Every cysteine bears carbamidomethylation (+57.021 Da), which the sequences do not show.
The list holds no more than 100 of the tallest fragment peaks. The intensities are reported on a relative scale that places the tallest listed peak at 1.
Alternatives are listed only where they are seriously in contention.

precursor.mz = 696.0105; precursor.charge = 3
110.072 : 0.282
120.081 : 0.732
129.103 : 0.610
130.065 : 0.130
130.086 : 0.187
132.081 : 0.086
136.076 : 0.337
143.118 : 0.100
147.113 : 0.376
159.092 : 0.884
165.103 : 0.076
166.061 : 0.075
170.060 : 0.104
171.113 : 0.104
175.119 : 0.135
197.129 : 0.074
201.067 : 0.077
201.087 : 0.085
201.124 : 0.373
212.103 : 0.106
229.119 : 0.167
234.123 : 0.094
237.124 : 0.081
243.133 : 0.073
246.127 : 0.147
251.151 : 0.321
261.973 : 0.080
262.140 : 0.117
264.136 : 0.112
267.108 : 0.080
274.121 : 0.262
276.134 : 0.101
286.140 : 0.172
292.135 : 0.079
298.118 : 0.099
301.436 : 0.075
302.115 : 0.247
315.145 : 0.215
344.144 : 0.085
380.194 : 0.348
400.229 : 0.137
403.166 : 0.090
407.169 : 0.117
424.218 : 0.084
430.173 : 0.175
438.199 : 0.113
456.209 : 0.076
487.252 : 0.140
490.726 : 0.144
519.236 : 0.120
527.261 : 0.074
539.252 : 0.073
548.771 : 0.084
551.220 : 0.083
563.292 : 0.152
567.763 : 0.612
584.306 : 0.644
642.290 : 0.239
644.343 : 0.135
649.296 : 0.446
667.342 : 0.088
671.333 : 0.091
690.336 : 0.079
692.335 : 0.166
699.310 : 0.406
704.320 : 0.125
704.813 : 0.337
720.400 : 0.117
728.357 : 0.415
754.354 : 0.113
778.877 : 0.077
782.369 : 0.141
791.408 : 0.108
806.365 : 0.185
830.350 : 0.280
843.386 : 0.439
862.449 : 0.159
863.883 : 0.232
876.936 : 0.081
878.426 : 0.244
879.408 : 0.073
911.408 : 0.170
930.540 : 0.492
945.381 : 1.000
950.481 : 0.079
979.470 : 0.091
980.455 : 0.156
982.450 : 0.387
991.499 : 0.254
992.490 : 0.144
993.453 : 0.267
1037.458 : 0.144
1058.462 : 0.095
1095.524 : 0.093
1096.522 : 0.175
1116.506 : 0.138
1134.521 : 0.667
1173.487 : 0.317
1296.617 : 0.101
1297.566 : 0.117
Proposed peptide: KCLELFAELAEDKDNYK 99%
Modified residues: only the fixed ones
Chemical formula: C92H144N22O31S
Matched intensity: 21%
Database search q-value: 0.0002
Source protein: Heat shock protein HSP 90-beta (hsp90ab1, O57521)
Position in protein: 410-426
Species: Danio rerio
Matched peaks:
147.113 y1
424.218 y3
539.252 y4
667.342 y5
782.369 y6
911.408 y7
456.209 y7 2+
982.450 y8
1095.524 y9
979.470 y16 2+
644.343 b5
791.408 b6
862.449 b7
991.499 b8
129.103 y1-H2O
130.086 y1-NH3
487.252 b8-H2O 2+
690.336 parent-NH3 3+
120.081 Imm-F
136.076 Imm-Y

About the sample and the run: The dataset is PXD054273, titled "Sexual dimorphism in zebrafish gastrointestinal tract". Taxon: Danio rerio. The digesting enzyme was trypsin. Mass spectrometer: Q Exactive HF. Fragmentation method: HCD.